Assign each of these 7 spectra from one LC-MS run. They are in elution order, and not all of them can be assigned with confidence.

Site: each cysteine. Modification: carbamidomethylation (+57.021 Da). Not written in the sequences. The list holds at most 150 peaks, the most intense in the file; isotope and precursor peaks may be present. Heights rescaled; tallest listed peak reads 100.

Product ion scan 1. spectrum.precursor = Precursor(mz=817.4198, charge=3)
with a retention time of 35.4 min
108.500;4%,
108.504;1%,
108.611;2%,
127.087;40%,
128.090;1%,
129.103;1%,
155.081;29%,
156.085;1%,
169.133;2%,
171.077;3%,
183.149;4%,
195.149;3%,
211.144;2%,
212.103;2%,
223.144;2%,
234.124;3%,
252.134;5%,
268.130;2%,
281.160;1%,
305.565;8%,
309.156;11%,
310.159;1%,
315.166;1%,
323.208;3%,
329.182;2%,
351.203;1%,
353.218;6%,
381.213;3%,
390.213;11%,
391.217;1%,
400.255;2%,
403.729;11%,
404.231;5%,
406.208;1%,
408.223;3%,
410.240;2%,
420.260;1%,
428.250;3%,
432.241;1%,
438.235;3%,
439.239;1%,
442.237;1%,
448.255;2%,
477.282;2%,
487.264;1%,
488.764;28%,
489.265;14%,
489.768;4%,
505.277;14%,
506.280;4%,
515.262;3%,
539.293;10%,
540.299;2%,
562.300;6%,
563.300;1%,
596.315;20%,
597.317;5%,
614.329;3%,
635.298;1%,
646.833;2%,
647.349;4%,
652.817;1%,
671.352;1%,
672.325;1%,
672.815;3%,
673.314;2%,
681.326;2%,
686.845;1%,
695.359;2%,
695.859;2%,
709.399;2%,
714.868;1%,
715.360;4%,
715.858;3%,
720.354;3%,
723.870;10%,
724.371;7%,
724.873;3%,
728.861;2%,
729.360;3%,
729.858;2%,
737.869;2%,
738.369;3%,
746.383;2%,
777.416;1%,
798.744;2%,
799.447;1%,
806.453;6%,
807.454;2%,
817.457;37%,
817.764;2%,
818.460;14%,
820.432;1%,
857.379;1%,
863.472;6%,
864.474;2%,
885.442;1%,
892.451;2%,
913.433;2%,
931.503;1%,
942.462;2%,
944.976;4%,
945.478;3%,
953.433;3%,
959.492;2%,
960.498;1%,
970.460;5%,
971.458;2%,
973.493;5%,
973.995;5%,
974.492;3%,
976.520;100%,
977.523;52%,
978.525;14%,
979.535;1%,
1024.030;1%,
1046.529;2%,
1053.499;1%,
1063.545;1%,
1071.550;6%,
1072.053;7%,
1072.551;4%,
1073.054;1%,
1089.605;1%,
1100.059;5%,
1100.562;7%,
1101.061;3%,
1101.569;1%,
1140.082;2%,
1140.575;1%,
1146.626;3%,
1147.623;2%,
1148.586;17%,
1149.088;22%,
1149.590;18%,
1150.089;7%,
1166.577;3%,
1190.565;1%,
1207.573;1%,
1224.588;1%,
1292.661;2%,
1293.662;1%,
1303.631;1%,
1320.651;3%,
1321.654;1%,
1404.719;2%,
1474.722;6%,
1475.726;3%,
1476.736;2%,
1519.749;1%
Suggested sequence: GPPGPVGPSGKDGSNGIP(+15.99)GPIGPP(+15.99)GPR
Chance of being right: 0.65
Observed mass: 2449.238 Da
Peaks accounted for:
y4	442.237
y5	539.293
y6	596.315
y7	709.399
y8	806.453
y8^2	403.729
y9	863.472
y9^2	432.241
y10	976.520
y10^2	488.764
y11	1089.605
y12	1146.626
y15	1404.719
y16	1519.749
y20^2	944.976
y21^2	973.493
y23^2	1071.550
y24^2	1100.059
y25^2	1148.586
b2	155.081
b3	252.134
b4	309.156
b5	406.208
b6	505.277
b7	562.300
b9	746.383
b11	931.503
b12	1046.529
b15^2	652.817
b16^2	681.326
b17	1474.722
b17^2	737.869
y10-NH3	959.492
y25-NH3^2	1140.082
b3-H2O	234.124
b6-H2O	487.264
b16-H2O^2	672.325
b16-NH3^2	672.815
b17-H2O^2	728.861
b17-NH3^2	729.360
a2	127.087
a4	281.160
a6	477.282
int P(+15.99)G	171.077
int PI-CO	183.149
int PI	211.144
int P(+15.99)GP	268.130
int PGPV	351.203
int IP(+15.99)GP	381.213
int PGPVG	408.223
int PVGPS	438.235
int PPGPV	448.255
a2+i	128.090
b2+i	156.085
b4+i	310.159
y8^2+i	404.231
int PVGPS+i	439.239
y10^2+i	489.265
y10^2+2i	489.768
b6+i	506.280
y5+i	540.299
b7+i	563.300
y6+i	597.317
b16-NH3^2+i	673.314
b17-NH3^2+i	729.858
y8+i	807.454
y9+i	864.474
y20^2+i	945.478
y10-NH3+i	960.498
y21^2+i	973.995
y21^2+2i	974.492
y10+i	977.523
y10+2i	978.525
y10+3i	979.535
y23^2+i	1072.053
y23^2+2i	1072.551
y23^2+3i	1073.054
y24^2+i	1100.562
y24^2+2i	1101.061
y24^2+3i	1101.569
y25-NH3^2+i	1140.575
y12+i	1147.623
y25^2+i	1149.088
y25^2+2i	1149.590
y25^2+3i	1150.089
b17+i	1475.726
b17+2i	1476.736

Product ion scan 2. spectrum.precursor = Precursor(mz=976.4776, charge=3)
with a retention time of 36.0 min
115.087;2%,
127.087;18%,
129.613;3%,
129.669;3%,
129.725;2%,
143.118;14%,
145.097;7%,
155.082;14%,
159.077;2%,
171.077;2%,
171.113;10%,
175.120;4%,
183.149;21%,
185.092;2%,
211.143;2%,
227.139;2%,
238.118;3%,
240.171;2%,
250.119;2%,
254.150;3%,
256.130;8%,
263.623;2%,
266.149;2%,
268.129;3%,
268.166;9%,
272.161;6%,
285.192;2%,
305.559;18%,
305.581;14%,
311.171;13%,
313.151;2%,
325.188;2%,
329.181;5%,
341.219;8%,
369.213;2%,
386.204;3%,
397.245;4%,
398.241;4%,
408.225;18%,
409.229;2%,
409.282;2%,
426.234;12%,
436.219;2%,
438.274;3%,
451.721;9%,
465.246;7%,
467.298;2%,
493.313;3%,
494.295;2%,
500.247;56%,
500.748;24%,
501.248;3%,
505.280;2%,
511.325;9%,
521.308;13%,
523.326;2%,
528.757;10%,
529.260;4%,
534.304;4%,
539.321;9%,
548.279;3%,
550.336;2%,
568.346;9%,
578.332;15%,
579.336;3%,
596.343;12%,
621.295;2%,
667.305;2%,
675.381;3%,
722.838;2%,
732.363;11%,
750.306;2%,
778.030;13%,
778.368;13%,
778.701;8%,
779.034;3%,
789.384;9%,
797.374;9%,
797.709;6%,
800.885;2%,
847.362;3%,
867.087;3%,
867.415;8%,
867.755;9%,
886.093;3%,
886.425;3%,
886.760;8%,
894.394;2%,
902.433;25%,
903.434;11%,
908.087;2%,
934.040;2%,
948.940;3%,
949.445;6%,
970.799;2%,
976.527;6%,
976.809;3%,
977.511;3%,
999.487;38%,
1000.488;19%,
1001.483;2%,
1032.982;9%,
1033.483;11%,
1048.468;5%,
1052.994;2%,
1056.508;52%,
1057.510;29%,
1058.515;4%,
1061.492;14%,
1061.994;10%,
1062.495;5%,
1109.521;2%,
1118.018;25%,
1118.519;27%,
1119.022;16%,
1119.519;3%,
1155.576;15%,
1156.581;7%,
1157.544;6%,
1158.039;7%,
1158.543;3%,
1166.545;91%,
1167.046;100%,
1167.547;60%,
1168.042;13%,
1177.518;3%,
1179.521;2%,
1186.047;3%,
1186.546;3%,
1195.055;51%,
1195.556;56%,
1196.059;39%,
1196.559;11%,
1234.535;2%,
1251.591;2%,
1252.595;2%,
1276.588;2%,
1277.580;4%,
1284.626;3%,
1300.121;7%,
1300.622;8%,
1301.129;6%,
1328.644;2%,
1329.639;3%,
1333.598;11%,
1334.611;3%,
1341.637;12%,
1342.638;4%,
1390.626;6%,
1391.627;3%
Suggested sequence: GLTGPIGPP(+15.99)GPAGAP(+15.99)GDKGEAGP(+15.99)SGPP(+15.99)GP(+15.99)TGAR
Chance of being right: 0.10
Close rivals: GLTGPIGPP(+15.99)GPAGAP(+15.99)GDKGEAGPSGP(+15.99)P(+15.99)GP(+15.99)TGAR - 0.10; GLTGPIGPP(+15.99)GPAGAP(+15.99)GDKGEAGP(+15.99)SGP(+15.99)P(+15.99)GPTGAR - 0.10
Observed mass: 2926.411 Da
Peaks accounted for (top candidate):
y1	175.120
y21^2	948.940
y23^2	1032.982
y24^2	1061.492
y25^2	1118.018
y26^2	1166.545
y27^2	1195.055
y28^2	1251.591
y29^2	1300.121
y30^2	1328.644
y30^3	886.093
b2	171.113
b3	272.161
b4	329.181
b5	426.234
b6	539.321
b7	596.343
b31^2	1341.637
y5-NH3	500.247
y26-H2O^2	1157.544
y27-H2O^2	1186.047
b3-H2O	254.150
b4-H2O	311.171
b5-H2O	408.225
b6-H2O	521.308
b7-H2O	578.332
b8-H2O	675.381
a2	143.118
a5	398.241
a6	511.325
a7	568.346
p-NH3^3	970.799
int GP-CO	127.087
int GP	155.082
int TG	159.077
int P(+15.99)G	171.077
int PI-CO	183.149
int AP(+15.99)	185.092
int PI	211.143
int TGP-H2O	238.118
int TGP	256.130
int GPP(+15.99)	268.129
int GPI	268.166
int AGAP(+15.99)	313.151
int GPIG	325.188
int LTGP	369.213
int KGEA	386.204
int PP(+15.99)GPA	436.219
b5-H2O+i	409.229
y5-NH3+i	501.248
b7-H2O+i	579.336
y30^3+i	886.425
y30^3+2i	886.760
y21^2+i	949.445
y23^2+i	1033.483
y24^2+i	1061.994
y24^2+2i	1062.495
y25^2+i	1118.519
y25^2+2i	1119.022
y25^2+3i	1119.519
y26-H2O^2+i	1158.039
y26-H2O^2+2i	1158.543
y26^2+i	1167.046
y26^2+2i	1167.547
y26^2+3i	1168.042
y27-H2O^2+i	1186.546
y27^2+i	1195.556
y27^2+2i	1196.059
y27^2+3i	1196.559
y29^2+i	1300.622
y29^2+2i	1301.129

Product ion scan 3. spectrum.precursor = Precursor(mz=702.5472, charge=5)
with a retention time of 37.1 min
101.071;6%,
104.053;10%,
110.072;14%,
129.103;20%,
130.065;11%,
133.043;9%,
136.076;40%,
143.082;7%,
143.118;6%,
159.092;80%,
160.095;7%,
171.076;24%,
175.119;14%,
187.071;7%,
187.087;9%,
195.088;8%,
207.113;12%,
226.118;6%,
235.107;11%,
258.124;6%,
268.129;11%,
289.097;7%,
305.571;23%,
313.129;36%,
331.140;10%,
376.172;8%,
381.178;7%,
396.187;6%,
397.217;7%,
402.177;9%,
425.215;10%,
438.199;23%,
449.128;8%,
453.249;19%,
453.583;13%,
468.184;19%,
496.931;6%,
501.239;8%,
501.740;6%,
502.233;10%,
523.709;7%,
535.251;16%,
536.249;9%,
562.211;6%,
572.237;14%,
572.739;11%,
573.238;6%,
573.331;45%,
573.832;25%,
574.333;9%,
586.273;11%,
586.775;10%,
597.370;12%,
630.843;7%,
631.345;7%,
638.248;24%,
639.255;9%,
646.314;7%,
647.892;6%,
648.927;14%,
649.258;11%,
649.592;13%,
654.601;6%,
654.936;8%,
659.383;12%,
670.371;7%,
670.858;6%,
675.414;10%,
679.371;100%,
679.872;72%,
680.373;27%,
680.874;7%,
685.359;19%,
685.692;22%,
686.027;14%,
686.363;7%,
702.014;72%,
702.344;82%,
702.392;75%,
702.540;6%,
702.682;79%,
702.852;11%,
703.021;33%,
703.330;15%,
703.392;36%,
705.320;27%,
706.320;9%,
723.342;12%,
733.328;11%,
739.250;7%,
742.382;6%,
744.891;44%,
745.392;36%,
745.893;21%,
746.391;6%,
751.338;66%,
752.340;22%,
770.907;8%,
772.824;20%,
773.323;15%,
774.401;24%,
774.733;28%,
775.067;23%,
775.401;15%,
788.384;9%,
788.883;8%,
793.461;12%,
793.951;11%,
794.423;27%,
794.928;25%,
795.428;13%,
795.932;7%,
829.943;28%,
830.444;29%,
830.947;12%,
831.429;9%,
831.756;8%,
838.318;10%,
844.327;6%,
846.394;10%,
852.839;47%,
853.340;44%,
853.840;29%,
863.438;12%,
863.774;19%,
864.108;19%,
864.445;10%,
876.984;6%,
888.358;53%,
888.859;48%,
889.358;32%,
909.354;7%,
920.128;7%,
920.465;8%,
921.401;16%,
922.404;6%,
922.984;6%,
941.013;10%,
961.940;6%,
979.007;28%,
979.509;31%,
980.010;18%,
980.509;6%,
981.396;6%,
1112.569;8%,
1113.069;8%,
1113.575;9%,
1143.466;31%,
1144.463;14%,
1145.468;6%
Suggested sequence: GHSGEP(+15.99)GLP(+15.99)GPP(+15.99)GPP(+15.99)GPP(+15.99)GQAVMPDGFIKAGQRP(+15.99)R
Chance of being right: 0.65
Observed mass: 3507.700 Da
Peaks accounted for:
y1	175.119
y10^2	573.331
y11^2	630.843
y12^2	679.371
y12^3	453.249
y13^2	744.891
y13^3	496.931
y14^2	794.423
y15^2	829.943
y18^2	979.007
y19^3	685.359
y21^2	1112.569
y22^3	774.401
y25^3	863.438
y27^3	920.128
b2	195.088
b5	468.184
b7	638.248
b8	751.338
b8^2	376.172
b10	921.401
y2-NH3^2	136.076
y12-H2O^2	670.371
y12-NH3^2	670.858
b8-H2O	733.328
a8	723.342
int P(+15.99)G-CO	143.082
int P(+15.99)G	171.076
int GE	187.071
int P(+15.99)GP	268.129
int P(+15.99)GPP(+15.99)	381.178
int PP(+15.99)GQ	396.187
int P(+15.99)GPP(+15.99)G	438.199
int P(+15.99)GPP(+15.99)GP	535.251
imm(Q)	101.071
imm(M)	104.053
imm(H)	110.072
y12^3+i	453.583
y10^2+i	573.832
y10^2+2i	574.333
y11^2+i	631.345
b7+i	639.255
y12^2+i	679.872
y12^2+2i	680.373
y12^2+3i	680.874
y19^3+i	685.692
y19^3+2i	686.027
y19^3+3i	686.363
y13^2+i	745.392
y13^2+2i	745.893
y13^2+3i	746.391
b8+i	752.340
y22^3+i	774.733
y22^3+2i	775.067
y22^3+3i	775.401
y14^2+i	794.928
y14^2+2i	795.428
y14^2+3i	795.932
y15^2+i	830.444
y15^2+2i	830.947
y25^3+i	863.774
y25^3+2i	864.108
y25^3+3i	864.445
y27^3+i	920.465
b10+i	922.404
y18^2+i	979.509
y18^2+2i	980.010
y18^2+3i	980.509
y21^2+i	1113.069
y21^2+2i	1113.575

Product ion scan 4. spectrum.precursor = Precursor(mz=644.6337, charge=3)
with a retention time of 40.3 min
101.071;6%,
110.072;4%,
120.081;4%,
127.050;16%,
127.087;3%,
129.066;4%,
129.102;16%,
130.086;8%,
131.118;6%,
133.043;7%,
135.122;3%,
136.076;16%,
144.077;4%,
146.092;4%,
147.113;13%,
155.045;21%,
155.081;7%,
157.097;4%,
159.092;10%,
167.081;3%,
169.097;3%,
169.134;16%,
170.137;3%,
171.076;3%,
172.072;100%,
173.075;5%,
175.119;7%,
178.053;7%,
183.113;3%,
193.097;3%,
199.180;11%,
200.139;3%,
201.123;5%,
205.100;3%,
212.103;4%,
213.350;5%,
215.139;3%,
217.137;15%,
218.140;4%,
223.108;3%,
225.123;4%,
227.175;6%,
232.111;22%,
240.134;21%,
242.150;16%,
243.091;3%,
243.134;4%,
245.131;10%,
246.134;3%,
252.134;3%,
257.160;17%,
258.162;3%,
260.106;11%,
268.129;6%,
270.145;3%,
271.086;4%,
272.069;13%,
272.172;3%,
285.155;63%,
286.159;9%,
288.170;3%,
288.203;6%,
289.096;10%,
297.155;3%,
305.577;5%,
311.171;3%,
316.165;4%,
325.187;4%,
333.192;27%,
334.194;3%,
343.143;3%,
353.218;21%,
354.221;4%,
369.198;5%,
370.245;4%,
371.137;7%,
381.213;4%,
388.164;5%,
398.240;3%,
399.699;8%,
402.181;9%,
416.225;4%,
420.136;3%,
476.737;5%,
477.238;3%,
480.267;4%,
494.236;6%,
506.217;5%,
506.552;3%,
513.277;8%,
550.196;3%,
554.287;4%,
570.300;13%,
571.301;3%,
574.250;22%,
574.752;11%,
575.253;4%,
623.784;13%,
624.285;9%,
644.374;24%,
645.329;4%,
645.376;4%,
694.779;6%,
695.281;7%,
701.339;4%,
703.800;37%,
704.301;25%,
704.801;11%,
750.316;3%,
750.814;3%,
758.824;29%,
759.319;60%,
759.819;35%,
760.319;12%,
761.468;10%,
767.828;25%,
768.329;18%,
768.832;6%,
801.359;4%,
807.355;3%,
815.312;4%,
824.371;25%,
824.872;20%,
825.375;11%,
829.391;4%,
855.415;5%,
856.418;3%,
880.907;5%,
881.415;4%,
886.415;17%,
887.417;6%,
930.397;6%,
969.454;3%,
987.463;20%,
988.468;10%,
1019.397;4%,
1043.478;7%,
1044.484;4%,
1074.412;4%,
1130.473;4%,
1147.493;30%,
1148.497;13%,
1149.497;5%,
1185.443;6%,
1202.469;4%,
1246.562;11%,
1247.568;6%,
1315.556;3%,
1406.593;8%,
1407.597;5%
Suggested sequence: GNLLQCVCTGN(-17.03)GRGEWK
Chance of being right: 0.70
Observed mass: 1930.879 Da
Peaks accounted for:
y1	147.113
y2	333.192
y7	829.391
y8	886.415
y9	987.463
y9^2	494.236
y10	1147.493
y10^2	574.250
y11	1246.562
y11^2	623.784
y12	1406.593
y12^2	703.800
y13^2	767.828
y14^2	824.371
y15^2	880.907
b2	172.072
b3	285.155
b4	398.240
y1-H2O	129.102
y1-NH3	130.086
y2-NH3	316.165
y3-NH3^2	223.108
y9-H2O	969.454
y10-NH3	1130.473
y12-NH3^2	695.281
y13-H2O^2	758.824
y13-NH3^2	759.319
b2-NH3	155.045
b3-NH3	268.129
b4-NH3	381.213
a2	144.077
a3	257.160
a4	370.245
int LL-CO	199.180
int LL	227.175
int CV-CO	232.111
int LQ	242.150
int CV	260.106
int QC	289.096
int QCV	388.164
int LQC	402.181
int CVC	420.136
imm(Q)	101.071
imm(C(cam))	133.043
imm(W)	159.092
b2+i	173.075
a3+i	258.162
b3+i	286.159
y2+i	334.194
y10^2+i	574.752
y10^2+2i	575.253
y11^2+i	624.285
y12^2+i	704.301
y12^2+2i	704.801
y13-NH3^2+i	759.819
y13-NH3^2+2i	760.319
y13^2+i	768.329
y13^2+2i	768.832
y14^2+i	824.872
y14^2+2i	825.375
y15^2+i	881.415
y8+i	887.417
y9+i	988.468
y10+i	1148.497
y10+2i	1149.497
y11+i	1247.568
y12+i	1407.597

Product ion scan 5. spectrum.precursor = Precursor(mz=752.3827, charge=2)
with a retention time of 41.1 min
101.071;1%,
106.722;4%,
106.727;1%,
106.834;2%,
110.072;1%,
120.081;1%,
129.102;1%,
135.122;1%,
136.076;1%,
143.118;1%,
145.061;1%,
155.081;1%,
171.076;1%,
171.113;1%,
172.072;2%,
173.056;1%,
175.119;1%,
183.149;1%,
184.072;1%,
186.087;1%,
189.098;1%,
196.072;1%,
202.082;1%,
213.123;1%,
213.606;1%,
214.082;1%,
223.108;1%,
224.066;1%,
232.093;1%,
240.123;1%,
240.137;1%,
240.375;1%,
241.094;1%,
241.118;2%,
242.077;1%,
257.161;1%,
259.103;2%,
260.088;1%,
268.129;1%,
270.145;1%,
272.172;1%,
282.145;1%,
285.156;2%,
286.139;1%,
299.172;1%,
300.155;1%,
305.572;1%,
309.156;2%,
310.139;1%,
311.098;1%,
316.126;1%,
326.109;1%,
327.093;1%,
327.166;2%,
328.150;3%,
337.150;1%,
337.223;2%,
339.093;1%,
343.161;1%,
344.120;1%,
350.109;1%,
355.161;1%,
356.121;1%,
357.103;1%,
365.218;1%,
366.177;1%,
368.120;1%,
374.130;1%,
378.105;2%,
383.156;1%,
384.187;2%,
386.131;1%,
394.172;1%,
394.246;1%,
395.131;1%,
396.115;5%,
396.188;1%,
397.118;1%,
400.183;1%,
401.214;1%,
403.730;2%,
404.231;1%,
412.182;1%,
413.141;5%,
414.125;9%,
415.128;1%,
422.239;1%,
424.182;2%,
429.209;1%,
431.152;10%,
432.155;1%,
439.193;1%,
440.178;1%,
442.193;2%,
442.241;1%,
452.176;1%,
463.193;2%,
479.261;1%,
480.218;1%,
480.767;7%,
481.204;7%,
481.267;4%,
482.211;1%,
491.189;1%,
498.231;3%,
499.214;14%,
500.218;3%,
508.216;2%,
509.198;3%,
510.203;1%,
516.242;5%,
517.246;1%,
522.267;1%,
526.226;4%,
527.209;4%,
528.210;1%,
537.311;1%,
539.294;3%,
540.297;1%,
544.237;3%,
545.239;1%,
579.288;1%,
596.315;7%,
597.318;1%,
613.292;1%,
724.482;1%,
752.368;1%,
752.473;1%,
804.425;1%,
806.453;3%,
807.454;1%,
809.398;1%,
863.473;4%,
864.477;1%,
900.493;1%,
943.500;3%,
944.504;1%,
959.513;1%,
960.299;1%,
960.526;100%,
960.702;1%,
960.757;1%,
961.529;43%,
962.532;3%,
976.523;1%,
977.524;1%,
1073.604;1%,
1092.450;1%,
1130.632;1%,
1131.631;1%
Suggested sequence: DGSNGIPGPIGPP(+15.99)GPR
Chance of being right: 0.65
Observed mass: 1502.751 Da
Peaks accounted for:
y1	175.119
y2	272.172
y4	442.241
y5	539.294
y6	596.315
y8	806.453
y8^2	403.730
y9	863.473
y10	960.526
y10^2	480.767
y11	1073.604
y11^2	537.311
y12	1130.632
b2	173.056
b3	260.088
b4	374.130
b5	431.152
b6	544.237
y5-NH3	522.267
y6-NH3	579.288
y10-NH3	943.500
b3-H2O	242.077
b4-H2O	356.121
b4-NH3	357.103
b5-H2O	413.141
b5-NH3	414.125
b6-H2O	526.226
b6-NH3	527.209
a2	145.061
a3	232.093
a6	516.242
int GI-CO	143.118
int PG	155.081
int P(+15.99)G	171.076
int GI	171.113
int NG	172.072
int SN-H2O	184.072
int SN	202.082
int GSN-H2O	241.094
int GSN	259.103
int GPP(+15.99)	268.129
int NGI	285.156
int GSNG	316.126
int IPGP	365.218
int PGPIG	422.239
y8^2+i	404.231
b5-NH3+i	415.128
b5+i	432.155
y10^2+i	481.267
a6+i	517.246
b6-NH3+i	528.210
y5+i	540.297
b6+i	545.239
y6+i	597.318
y8+i	807.454
y9+i	864.477
y10-NH3+i	944.504
y10+i	961.529
y10+2i	962.532
y12+i	1131.631

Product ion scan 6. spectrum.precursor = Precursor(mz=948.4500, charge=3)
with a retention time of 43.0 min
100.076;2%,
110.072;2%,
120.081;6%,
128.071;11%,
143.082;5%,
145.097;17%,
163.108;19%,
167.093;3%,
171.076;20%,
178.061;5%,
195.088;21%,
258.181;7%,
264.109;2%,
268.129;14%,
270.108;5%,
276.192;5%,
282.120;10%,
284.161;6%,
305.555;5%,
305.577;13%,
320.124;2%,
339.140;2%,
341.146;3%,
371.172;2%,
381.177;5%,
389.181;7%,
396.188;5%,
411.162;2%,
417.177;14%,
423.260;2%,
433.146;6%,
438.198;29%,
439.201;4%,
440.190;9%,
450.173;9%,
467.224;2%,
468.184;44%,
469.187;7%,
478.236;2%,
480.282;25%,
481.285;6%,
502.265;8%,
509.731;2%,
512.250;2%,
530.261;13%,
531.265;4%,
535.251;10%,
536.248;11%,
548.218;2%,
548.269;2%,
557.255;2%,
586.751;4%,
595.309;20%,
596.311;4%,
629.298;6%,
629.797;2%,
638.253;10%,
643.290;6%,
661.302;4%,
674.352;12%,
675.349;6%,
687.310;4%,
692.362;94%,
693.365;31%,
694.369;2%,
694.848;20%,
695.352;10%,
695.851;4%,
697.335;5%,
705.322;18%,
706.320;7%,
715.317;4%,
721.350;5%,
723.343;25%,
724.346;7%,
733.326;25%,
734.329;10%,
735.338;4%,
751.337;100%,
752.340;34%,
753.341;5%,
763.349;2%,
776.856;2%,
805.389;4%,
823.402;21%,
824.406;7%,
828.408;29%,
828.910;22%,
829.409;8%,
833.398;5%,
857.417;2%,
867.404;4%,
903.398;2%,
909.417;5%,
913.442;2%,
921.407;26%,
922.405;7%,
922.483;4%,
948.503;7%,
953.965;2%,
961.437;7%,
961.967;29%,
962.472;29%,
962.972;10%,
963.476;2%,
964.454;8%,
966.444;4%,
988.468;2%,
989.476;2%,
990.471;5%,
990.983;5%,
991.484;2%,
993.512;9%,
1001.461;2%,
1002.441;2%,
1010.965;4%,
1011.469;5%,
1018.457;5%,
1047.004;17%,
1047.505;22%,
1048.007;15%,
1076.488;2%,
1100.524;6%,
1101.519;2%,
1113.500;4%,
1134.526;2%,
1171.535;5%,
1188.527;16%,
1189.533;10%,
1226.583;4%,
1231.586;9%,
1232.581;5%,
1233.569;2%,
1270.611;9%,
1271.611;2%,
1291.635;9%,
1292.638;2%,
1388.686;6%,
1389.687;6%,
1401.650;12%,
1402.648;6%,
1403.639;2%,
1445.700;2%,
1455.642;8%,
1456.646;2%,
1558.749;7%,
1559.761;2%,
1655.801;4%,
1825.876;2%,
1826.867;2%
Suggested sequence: no reliable match
Observed mass: 2842.328 Da

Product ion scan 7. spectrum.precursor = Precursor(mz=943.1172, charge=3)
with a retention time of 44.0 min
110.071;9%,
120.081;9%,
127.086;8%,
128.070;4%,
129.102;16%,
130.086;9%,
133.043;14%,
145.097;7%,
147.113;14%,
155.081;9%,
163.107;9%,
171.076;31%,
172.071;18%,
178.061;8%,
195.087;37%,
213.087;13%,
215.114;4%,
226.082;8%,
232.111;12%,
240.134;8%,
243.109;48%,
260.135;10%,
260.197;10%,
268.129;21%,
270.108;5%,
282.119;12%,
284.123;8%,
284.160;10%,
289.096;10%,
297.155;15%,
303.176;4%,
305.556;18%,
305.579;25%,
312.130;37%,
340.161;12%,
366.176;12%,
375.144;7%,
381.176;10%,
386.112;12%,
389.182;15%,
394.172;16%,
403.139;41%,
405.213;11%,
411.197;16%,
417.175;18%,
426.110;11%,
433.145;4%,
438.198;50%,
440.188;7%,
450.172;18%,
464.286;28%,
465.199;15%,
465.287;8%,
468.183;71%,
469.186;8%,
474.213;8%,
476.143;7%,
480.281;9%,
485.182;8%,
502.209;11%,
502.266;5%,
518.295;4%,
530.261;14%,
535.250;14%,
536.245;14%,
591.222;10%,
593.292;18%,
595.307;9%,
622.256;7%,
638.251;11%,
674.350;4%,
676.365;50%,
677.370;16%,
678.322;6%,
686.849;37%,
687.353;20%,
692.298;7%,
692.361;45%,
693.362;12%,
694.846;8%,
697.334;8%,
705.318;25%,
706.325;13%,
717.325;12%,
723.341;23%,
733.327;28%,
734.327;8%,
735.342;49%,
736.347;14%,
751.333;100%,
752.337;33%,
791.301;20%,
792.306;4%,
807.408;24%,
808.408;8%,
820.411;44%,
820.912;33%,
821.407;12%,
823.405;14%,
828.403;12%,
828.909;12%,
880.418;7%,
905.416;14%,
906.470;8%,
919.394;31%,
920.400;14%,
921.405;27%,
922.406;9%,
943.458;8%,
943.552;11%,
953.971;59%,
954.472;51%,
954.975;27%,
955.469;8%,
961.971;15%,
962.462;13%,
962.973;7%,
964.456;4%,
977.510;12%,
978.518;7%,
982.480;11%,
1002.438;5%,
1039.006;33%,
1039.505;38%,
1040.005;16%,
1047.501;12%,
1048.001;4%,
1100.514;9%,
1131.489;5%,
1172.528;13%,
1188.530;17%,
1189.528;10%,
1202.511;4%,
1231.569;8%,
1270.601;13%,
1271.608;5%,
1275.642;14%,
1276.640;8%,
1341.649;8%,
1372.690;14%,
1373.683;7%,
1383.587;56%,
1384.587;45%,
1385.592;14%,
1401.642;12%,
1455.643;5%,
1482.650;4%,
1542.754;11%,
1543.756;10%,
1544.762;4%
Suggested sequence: GHSGEP(+15.99)GLP(+15.99)GPP(+15.99)GPP(+15.99)GPP(+15.99)GQAVMPDGFIK
Chance of being right: 0.65
Observed mass: 2826.330 Da
Peaks accounted for:
y1	147.113
y2	260.197
y4	464.286
y6	676.365
y7	807.408
y8	906.470
y9	977.510
y12	1275.642
y13	1372.690
y13^2	686.849
y15	1542.754
y16^2	820.411
y19^2	953.971
y20^2	982.480
y21^2	1039.006
b2	195.087
b3	282.119
b5	468.183
b7	638.251
b8	751.333
b10	921.405
b13	1188.530
b16	1455.643
y1-H2O	129.102
y1-NH3	130.086
b5-H2O	450.172
b8-H2O	733.327
a5	440.188
a8	723.341
int P(+15.99)GP	268.129
int PDG	270.108
int P(+15.99)GL	284.160
int P(+15.99)GPP(+15.99)	381.176
int PDGF	417.175
int P(+15.99)GPP(+15.99)G	438.198
int PDGFI	530.261
int P(+15.99)GPP(+15.99)GP	535.250
imm(H)	110.071
imm(F)	120.081
y4+i	465.287
b5+i	469.186
y6+i	677.370
y13^2+i	687.353
b8-H2O+i	734.327
b8+i	752.337
y7+i	808.408
y16^2+i	820.912
y16^2+2i	821.407
b10+i	922.406
y19^2+i	954.472
y19^2+2i	954.975
y19^2+3i	955.469
y9+i	978.518
y21^2+i	1039.505
y21^2+2i	1040.005
b13+i	1189.528
y12+i	1276.640
y13+i	1373.683
y15+i	1543.756
y15+2i	1544.762

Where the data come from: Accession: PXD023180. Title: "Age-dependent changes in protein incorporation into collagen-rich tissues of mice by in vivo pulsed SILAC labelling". Taxonomy: Mus musculus. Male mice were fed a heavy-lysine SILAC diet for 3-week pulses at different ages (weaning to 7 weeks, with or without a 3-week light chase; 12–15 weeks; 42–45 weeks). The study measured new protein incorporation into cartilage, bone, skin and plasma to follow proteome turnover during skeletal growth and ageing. The sample: treatment: pulsed SILAC heavy lysine diet. Enzymatic digestion was performed using trypsin. Fragmentation = HCD.